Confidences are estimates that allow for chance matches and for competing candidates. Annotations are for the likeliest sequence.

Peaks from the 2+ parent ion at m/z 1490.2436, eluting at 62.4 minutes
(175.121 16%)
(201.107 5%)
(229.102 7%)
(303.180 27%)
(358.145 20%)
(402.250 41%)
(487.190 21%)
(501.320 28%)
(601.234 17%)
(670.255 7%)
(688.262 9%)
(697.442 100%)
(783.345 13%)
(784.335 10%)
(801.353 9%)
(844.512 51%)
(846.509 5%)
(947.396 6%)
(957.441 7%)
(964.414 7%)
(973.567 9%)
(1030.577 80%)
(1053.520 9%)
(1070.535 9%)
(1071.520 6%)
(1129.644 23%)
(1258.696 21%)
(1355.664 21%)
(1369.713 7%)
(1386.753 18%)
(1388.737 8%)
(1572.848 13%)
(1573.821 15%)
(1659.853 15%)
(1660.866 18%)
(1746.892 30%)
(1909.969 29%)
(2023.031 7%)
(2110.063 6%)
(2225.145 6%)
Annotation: 175.121 is y1 +R, 303.180 is y2 +Q, 402.250 is y3 +V, 501.320 is y4 +V, 697.442 is y6 +PV, 844.512 is y7 +F, 973.567 is y8 +E, 1030.577 is y9 +G, 1129.644 is y10 +V, 1258.696 is y11 +E, 1386.753 is y12 +Q, 1572.848 is y13 +W, 1659.853 is y14 +S, 1746.892 is y15 +S, 1909.969 is y16 +Y, 2023.031 is y17 +I, 2110.063 is y18 +S, 1355.664 is y23++, 957.441 is b9, 1070.535 is b10 +I, 1369.713 is y12-NH3, 1053.520 is b10-NH3, 201.107 is int(PM-CO), 229.102 is int(PM), 358.145 is int(PME), 487.190 is int(PMEE), 601.234 is int(PMEEN), 688.262 is int(PMEENS), 1660.866 is y14 isotope
Rank 1: GLVPMEENSIYSSWQEVGEFPVVVQR (confidence 99%)
Mods: none
Theoretical neutral mass: 2978.4484 Da
Observed mass: 2978.473 Da
Stretches of unproven order: G1-V3, P4-N8, P21-V22

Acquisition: organism=Homo sapiens. Protease: trypsin. Fragmentation was carried out by HCD.